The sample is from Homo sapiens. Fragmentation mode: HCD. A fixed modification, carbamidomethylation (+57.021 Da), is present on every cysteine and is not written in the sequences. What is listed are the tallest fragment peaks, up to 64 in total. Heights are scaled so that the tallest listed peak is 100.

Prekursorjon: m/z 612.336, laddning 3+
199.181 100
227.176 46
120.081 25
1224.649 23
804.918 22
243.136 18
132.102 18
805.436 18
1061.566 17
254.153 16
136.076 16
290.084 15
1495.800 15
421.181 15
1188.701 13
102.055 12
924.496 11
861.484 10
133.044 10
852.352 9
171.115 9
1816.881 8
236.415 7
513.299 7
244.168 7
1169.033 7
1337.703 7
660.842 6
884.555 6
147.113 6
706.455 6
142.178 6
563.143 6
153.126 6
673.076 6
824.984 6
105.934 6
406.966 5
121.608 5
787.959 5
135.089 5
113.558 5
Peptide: LLIGTLYHRALYCEL
Assignment confidence: about even
Close rivals: nothing close
Observed mass: 1833.986 Da
Identified fragments: 102.055 imm(E), 132.102 y1, 133.044 imm(C(cam)), 136.076 imm(Y), 171.115 IG internal, 199.181 a2, 227.176 b2, 243.136 y2-H2O, 421.181 y3, 804.918 y13++